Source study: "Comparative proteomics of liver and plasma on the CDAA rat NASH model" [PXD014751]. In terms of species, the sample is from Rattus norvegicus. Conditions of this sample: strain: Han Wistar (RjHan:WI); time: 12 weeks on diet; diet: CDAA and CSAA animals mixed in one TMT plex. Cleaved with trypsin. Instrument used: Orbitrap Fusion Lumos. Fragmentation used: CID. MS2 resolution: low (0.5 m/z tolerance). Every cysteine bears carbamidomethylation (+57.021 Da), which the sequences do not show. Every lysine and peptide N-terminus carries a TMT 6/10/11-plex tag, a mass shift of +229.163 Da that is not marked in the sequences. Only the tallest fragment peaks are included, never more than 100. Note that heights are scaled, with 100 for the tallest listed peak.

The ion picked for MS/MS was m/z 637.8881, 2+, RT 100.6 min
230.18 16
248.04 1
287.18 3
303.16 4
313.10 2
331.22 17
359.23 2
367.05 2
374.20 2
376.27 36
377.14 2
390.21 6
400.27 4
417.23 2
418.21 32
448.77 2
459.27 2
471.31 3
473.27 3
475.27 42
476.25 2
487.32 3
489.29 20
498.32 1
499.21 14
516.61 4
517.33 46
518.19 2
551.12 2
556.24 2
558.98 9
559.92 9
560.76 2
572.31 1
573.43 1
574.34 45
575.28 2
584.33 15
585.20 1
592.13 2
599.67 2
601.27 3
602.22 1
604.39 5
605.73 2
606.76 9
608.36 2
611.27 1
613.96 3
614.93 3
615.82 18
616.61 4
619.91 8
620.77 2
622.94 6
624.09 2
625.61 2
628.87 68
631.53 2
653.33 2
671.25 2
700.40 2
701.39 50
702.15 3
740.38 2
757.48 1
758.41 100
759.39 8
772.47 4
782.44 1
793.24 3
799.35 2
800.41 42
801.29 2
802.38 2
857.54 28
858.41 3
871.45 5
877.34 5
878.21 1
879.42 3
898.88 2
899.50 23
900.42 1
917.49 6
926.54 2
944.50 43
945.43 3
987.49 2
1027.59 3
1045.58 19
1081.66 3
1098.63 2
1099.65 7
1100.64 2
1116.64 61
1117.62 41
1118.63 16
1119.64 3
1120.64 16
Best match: TSVGPEVK (very strong, 99%)
Intensity explained: 64%
From protein: Aldehyde oxidase 1 (Aox1, Q9Z0U5)
Species: Rattus norvegicus
Termini: one end was not made by the enzyme
Residues the ladder does not order: none
Assigned peaks: a1 = 303.16 | b1 = 331.22 | y1-NH3 = 359.23 | y1 = 376.27 | y1 13C = 377.14 | a2 = 390.21 | b2-H2O = 400.27 | b2 = 418.21 | y2 = 475.27 | y2 13C = 476.25 | a3 = 489.29 | b3-H2O = 499.21 | b3 = 517.33 | b3 13C = 518.19 | b4 = 574.34 | b4 13C = 575.28 | y3 = 604.39 | p-H2O 2+ = 628.87 | y4 = 701.39 | y5 = 758.41 | y5 13C = 759.39 | a6 = 772.47 | b6 = 800.41 | b6 13C = 801.29 | y6 = 857.54 | y6 13C = 858.41 | a7 = 871.45 | b7 = 899.50 | b7 13C = 900.42 | y7-H2O = 926.54 | y7 = 944.50 | y7 13C = 945.43